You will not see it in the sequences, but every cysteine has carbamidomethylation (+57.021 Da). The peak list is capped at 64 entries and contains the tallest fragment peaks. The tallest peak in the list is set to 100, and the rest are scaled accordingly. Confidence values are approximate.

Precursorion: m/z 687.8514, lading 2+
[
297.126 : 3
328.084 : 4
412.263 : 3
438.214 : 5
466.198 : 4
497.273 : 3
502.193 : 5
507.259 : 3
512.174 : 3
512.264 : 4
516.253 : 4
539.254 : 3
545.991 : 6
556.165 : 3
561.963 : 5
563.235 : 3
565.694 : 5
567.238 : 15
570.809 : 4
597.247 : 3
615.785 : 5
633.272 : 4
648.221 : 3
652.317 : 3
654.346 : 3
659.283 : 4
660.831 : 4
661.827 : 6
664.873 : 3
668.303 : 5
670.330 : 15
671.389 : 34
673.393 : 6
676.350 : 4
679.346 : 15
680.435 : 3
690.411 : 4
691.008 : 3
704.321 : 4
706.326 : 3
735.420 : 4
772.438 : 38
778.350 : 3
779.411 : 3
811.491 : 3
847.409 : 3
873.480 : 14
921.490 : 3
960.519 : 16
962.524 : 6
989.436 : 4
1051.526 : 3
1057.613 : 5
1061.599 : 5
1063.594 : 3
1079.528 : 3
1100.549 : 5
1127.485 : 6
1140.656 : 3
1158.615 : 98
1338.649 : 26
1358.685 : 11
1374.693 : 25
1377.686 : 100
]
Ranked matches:
1. ESPTSTTPLNATR 70%
Observed mass: 1373.688 Da
Interpreted peaks:
671.389	y6
772.438	y7
873.480	y8
960.519	y9
1158.615	y11
704.321	b7
570.809	y11-H2O²⁺
679.346	precursor-NH3²⁺
1374.693	precursor
497.273	int. PLNAT

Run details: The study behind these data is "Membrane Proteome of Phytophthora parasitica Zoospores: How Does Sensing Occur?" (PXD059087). The biological material was derived from Phytophthora nicotianae. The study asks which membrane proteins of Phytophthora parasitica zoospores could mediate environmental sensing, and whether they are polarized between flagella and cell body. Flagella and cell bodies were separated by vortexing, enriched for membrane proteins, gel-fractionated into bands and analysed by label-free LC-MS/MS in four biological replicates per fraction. Sample details: material: zoospore flagella membrane fraction; time: zoospore stage; medium: V8 liquid medium, then 2% water agar for 7 days, zoospores released in water; extract: membrane-enriched (Mem-PER), SDS-PAGE gel band in-gel tryptic digest. For digestion, trypsin was used. Acquisition was done on timsTOF Pro.